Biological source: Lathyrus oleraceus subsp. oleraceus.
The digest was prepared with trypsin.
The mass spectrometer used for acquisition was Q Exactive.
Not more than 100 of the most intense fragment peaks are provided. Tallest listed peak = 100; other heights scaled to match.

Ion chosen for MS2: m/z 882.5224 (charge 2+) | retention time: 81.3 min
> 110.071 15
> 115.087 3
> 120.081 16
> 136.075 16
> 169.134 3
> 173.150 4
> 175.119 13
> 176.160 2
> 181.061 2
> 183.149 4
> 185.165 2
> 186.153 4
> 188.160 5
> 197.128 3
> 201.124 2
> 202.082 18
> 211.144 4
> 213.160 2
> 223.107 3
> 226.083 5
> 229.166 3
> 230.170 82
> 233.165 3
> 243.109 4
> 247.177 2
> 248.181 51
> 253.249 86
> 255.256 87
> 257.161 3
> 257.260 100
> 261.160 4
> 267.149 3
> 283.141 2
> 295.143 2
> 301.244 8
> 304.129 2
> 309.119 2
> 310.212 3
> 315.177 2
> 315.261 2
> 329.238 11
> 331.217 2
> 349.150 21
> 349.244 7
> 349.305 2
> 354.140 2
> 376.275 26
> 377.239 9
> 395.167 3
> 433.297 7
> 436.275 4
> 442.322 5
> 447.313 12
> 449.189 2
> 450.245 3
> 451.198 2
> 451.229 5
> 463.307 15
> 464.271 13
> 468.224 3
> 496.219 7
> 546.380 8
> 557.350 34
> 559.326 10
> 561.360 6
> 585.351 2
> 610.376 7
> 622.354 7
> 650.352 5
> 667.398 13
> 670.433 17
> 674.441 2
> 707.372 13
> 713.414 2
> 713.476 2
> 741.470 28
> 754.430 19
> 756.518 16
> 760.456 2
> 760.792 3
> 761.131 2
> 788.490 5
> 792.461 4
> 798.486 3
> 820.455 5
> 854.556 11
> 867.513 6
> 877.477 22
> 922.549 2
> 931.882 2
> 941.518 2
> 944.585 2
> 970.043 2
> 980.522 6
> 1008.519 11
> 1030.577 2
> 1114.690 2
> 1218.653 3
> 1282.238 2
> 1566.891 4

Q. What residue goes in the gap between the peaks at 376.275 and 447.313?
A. The gap comes to 71.038. The residue that fits is alanine (A), residue mass 71.037.

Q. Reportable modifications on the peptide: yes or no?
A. Yes. What should be reported: a TMT 6/10/11-plex tag on the N-terminus and a TMT 6/10/11-plex tag on K12.

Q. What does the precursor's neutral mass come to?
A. The m/z less the proton mass (1.00728), all multiplied by 2, is 1763.030 Da.

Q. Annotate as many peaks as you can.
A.
376.28 y1
447.31 y2
546.38 y3
756.52 y5
944.59 y7
1114.69 y9
377.24 b1
464.27 b2
650.35 b3
707.37 b4
820.46 b5
877.48 b6
1008.52 b7
1218.65 b9
349.24 a1
436.28 a2
622.35 a3
792.46 a5
980.52 a7
120.08 F immonium
230.17 cleaved tag

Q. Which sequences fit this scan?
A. [TMT6plex]-FSWGLGMPIVAK[TMT6plex]
Probability: 0.99
Other possibilities: none in contention

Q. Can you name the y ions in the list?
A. y1, y2, y3, y5, y7 and y9.

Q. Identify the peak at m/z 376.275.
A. m/z 376.275 is identified as y1, representing the last residue (K), charge 1+.

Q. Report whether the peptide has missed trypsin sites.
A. No missed cleavages.

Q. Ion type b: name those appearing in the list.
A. b1, b2, b3, b4, b5, b6, b7 and b9.